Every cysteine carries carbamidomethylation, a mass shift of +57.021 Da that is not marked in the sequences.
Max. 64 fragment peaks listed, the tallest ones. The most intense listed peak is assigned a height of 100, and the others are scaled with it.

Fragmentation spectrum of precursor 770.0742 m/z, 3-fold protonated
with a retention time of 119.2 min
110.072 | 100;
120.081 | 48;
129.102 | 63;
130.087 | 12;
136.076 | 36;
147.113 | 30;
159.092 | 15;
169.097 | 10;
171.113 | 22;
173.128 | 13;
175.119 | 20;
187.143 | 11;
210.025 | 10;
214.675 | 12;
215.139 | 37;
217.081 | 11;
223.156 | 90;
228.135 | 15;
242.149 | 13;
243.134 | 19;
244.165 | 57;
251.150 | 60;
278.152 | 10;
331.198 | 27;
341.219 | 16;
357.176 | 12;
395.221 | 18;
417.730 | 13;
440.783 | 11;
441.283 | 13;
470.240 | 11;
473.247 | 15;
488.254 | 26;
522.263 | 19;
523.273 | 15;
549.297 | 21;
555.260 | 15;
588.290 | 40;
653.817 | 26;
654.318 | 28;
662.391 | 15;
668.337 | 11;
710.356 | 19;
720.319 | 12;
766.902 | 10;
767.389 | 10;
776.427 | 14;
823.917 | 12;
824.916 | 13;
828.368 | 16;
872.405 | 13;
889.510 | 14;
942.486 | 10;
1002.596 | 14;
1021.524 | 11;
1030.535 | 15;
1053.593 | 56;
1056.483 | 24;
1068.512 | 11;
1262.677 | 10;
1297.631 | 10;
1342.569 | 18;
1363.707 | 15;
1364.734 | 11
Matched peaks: 110.072 Imm-H; 120.081 Imm-F; 129.102 y1-H2O; 130.087 y1-NH3; 147.113 y1; 187.143 int(IT-CO); 215.139 int(IT); 223.156 a2; 228.135 int(LN); 244.165 y2; 251.150 b2; 331.198 y3; 341.219 int(LLN); 473.247 b8^2+; 549.297 y5; 588.290 b10^2+; 653.817 b11^2+; 654.318 b11^2+ 13C; 662.391 y6; 710.356 b12^2+; 766.902 b13^2+; 776.427 y7; 823.917 b14^2+; 889.510 y8; 1002.596 y9; 1262.677 y11; 1363.707 y12
Putative peptide: HITLNTHQTEMLLNIFASPK (confidence 0.99)
Modifications: none
Chemical formula: C103H166N28O30S
Theoretical neutral mass: 2307.2045 Da
Intensity explained: 58%
Bond coverage: 12 of 19
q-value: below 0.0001
Precursor neutral mass: 2307.201 Da
Stretches of unproven order: H1-I2, T3-Q8, F16-A17

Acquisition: Derived from Dreissena rostriformis bugensis. Recorded for this sample: material: digestive gland. Digest: trypsin. The mass spectrometer used for acquisition was Q Exactive HF-X.